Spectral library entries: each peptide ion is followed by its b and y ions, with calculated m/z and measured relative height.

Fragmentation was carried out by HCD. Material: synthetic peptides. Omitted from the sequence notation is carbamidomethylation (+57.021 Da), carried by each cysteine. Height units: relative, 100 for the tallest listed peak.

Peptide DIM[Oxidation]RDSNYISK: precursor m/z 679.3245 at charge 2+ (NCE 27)
147.11 26.73% "y1"
229.12 2.23% "b2"
234.14 100.00% "y2"
347.23 15.87% "y3"
424.68 3.14% "b7^2"
506.21 22.77% "b8^2"
510.29 6.24% "y4"
562.76 2.93% "b9^2"
565.27 7.04% "y9^2"
606.27 8.85% "b10^2"
621.81 51.95% "y10^2"
711.37 9.34% "y6"
734.31 2.34% "b6"
848.36 29.93% "b7"
1011.42 63.82% "b8"
1124.50 83.35% "b9"
1211.54 26.68% "b10"

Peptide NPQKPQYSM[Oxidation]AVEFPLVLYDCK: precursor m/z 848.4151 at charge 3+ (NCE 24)
147.11 2.71% "y1"
307.14 10.78% "y2"
340.16 7.26% "b3"
422.17 10.54% "y3"
468.26 10.02% "b4"
472.24 1.48% "b8^2"
504.27 42.46% "y8^2"
545.75 11.35% "b9^2"
577.80 21.66% "y9^2"
581.27 51.46% "b10^2"
585.23 19.35% "y4"
630.81 29.39% "b11^2"
691.85 2.08% "y11^2"
693.37 3.34% "b6"
695.33 52.44% "b12^2"
698.32 25.95% "y5"
768.86 24.55% "b13^2"
797.39 16.36% "y6"
800.89 2.32% "y13^2"
817.39 4.23% "b14^2"
844.41 1.66% "y14^2"
856.43 5.94% "b7"
873.93 4.01% "b15^2"
910.47 9.16% "y7"
923.46 5.36% "b16^2"
943.46 3.92% "b8"
980.01 2.45% "b17^2"
1007.52 100.00% "y8"
1038.49 6.97% "y17^2"
1090.50 2.39% "b9"
1102.54 6.05% "y18^2"
1154.59 36.08% "y9"
1161.54 6.60% "b10"
1166.57 2.20% "y19^2"
1260.60 4.44% "b11"
1283.63 46.92% "y10"
1382.70 10.60% "y11"
1389.65 6.02% "b12"
1453.74 4.98% "y12"
1536.72 7.39% "b13"

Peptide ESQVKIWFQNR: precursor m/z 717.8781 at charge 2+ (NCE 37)
175.12 15.81% "y1"
217.08 2.76% "b2"
289.16 6.82% "y2"
345.14 31.45% "b3"
417.22 11.76% "y3"
444.21 7.56% "b4"
496.28 6.20% "y7^2"
545.81 1.26% "y8^2"
564.29 33.89% "y4"
572.30 0.93% "b5"
609.84 0.60% "y9^2"
653.36 2.96% "y10^2"
685.39 6.94% "b6"
750.37 100.00% "y5"
863.45 84.33% "y6"
871.47 0.60% "b7"
991.55 69.04% "y7"
1090.62 20.98% "y8"
1218.67 2.96% "y9"
1305.71 0.62% "y10"

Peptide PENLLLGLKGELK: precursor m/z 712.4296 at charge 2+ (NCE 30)
147.11 19.67% "y1"
227.10 41.58% "b2"
260.20 27.27% "y2"
341.15 71.58% "b3"
389.24 2.55% "y3"
446.26 23.75% "y4"
454.23 61.38% "b4"
567.31 31.69% "b5"
574.36 17.30% "y5"
582.83 4.01% "b11^2"
599.38 23.57% "y11^2"
663.90 9.41% "y12^2"
680.40 17.15% "b6"
687.44 12.19% "y6"
744.46 90.62% "y7"
857.55 100.00% "y8"
970.63 75.39% "y9"
1083.71 24.61% "y10"
1164.66 20.63% "b11"
1197.76 37.67% "y11"
1277.75 7.83% "b12"
1326.80 10.18% "y12"

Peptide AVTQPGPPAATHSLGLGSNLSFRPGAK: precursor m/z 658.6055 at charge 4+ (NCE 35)
147.11 21.48% "y1"
171.11 19.54% "b2"
218.15 3.64% "y2"
272.16 10.50% "b3"
275.17 1.73% "y3"
372.22 29.88% "y4"
381.72 13.78% "y7^2"
400.22 4.56% "b4"
438.26 11.15% "y8^2"
495.28 10.86% "y9^2"
497.27 56.05% "b5"
528.33 10.64% "y5"
538.80 10.47% "y10^2"
547.63 5.93% "y16^3"
564.79 8.11% "b12^2"
567.31 14.25% "y11^2"
581.32 2.44% "y17^3"
608.31 8.56% "b13^2"
623.85 6.92% "y12^2"
651.35 12.27% "b7"
652.36 24.60% "y13^2"
661.03 20.56% "y20^3"
675.39 36.50% "y6"
693.36 9.88% "b15^2"
693.38 9.88% "y21^3"
708.90 9.09% "y14^2"
712.38 59.33% "y22^3"
752.42 17.86% "y15^2"
762.43 100.00% "y7"
819.44 2.98% "b9"
820.95 14.60% "y16^2"
821.93 9.06% "b18^2"
871.47 11.61% "y17^2"
875.51 22.55% "y8"
878.95 4.76% "b19^2"
890.47 5.94% "b10"
906.99 7.20% "y18^2"
942.51 6.25% "y19^2"
989.55 13.57% "y9"
991.03 16.28% "y20^2"
991.52 21.12% "b11"
1068.07 68.60% "y22^2"
1076.58 11.05% "y10"
1116.60 6.56% "y23^2"
1128.58 3.89% "b12"
1133.61 25.61% "y11"
1246.69 4.14% "y12"
1303.71 11.45% "y13"
1416.80 6.85% "y14"
1503.83 7.61% "y15"
1741.93 2.01% "y17"

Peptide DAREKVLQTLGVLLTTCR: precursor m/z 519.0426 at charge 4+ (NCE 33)
175.12 5.42% "y1"
218.60 1.26% "y3^2"
269.13 5.12% "y4^2"
325.67 4.22% "y5^2"
335.15 7.76% "y2"
382.21 1.03% "y6^2"
404.56 0.71% "b11^3"
436.20 31.10% "y3"
470.76 2.84% "b8^2"
472.22 1.38% "b4"
521.29 3.14% "b9^2"
537.24 100.00% "y4"
546.66 1.89% "b15^3"
577.83 5.15% "b10^2"
600.31 3.52% "b5"
606.34 21.42% "b11^2"
650.33 41.19% "y5"
655.88 46.51% "b12^2"
699.38 4.91% "b6"
712.42 20.17% "b13^2"
763.41 5.18% "y6"
768.96 1.07% "b14^2"
812.46 4.14% "b7"
940.52 4.56% "b8"
1154.65 0.96% "b10"

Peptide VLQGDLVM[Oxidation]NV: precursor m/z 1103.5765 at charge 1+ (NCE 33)
213.16 37.65% "b2"
341.22 27.29% "b3"
379.16 82.57% "y3"
398.24 20.00% "b4"
478.23 24.82% "y4"
513.27 100.00% "b5"
626.35 36.94% "b6"

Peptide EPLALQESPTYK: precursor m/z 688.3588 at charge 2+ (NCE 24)
147.11 8.38% "y1"
227.10 3.09% "b2"
310.18 6.10% "y2"
340.19 3.57% "b3"
411.22 12.01% "y3"
426.71 4.96% "y7^2"
483.25 8.98% "y8^2"
508.28 31.81% "y4"
518.77 6.30% "y9^2"
524.31 7.64% "b5"
575.31 11.47% "y10^2"
595.31 36.67% "y5"
623.84 12.59% "y11^2"
652.37 3.23% "b6"
724.35 55.81% "y6"
781.41 2.81% "b7"
852.41 100.00% "y7"
868.44 2.76% "b8"
965.49 66.70% "y8"
1036.53 28.54% "y9"
1066.54 1.04% "b10"
1149.61 10.47% "y10"
1229.60 0.79% "b11"
1246.67 0.25% "y11"

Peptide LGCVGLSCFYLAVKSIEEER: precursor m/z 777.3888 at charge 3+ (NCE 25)
171.11 3.72% "b2"
175.12 1.98% "y1"
304.16 2.85% "y2"
331.14 35.11% "b3"
430.21 13.33% "b4"
433.20 2.05% "y3"
487.23 4.52% "b5"
562.25 2.44% "y4"
600.32 4.69% "b6"
675.33 2.04% "y5"
742.39 2.04% "y12^2"
762.36 4.90% "y6"
822.41 9.83% "y13^2"
865.92 46.29% "y14^2"
890.46 3.36% "y7"
922.47 17.87% "y15^2"
950.98 100.00% "y16^2"
989.53 3.21% "y8"
1000.51 32.59% "y17^2"
1060.56 3.11% "y9"
1080.53 3.28% "y18^2"
1109.04 10.14% "y19^2"